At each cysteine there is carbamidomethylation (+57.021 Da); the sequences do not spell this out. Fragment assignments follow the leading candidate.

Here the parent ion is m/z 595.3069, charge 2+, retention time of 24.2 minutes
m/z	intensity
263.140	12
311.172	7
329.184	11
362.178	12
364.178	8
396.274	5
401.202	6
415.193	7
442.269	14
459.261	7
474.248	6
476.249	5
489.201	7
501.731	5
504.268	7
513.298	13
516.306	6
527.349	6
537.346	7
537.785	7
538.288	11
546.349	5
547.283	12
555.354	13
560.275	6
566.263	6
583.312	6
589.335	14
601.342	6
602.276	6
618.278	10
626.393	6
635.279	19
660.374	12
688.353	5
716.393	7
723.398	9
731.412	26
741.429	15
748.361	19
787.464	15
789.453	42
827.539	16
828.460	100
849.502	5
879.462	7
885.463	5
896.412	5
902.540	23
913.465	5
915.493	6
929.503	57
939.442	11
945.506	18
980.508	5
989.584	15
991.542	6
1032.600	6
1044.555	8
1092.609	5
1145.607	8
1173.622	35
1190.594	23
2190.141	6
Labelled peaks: 311.172 = b3-H2O; 329.184 = b3; 442.269 = b4; 537.346 = b5-H2O; 555.354 = b5; 626.393 = b6; 635.279 = y6; 723.398 = b7-H2O; 741.429 = b7; 748.361 = y7; 828.460 = b8; 915.493 = b9
Proposed peptide: INTLLAN[Deamidated]SSQQ - 95%
Modifications: deamidation on N7; Monoisotopic mass: 1188.5986 Da; Precursor mass error: +0.5 ppm; Share of listed intensity explained: 28%; Backbone bonds with an ion: 7 of 10; Protein match: ATP synthase F1, delta subunit (AM587_10004039, W2HKT2); Position in protein: 221-231

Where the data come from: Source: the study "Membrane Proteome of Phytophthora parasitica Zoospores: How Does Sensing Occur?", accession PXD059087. Material from Phytophthora nicotianae was analysed. Experimental condition: material: zoospore flagella membrane fraction; time: zoospore stage; medium: V8 liquid medium, then 2% water agar for 7 days, zoospores released in water; extract: membrane-enriched (Mem-PER), SDS-PAGE gel band in-gel tryptic digest. Enzymatic digestion was performed using trypsin. Note that the instrument was timsTOF Pro.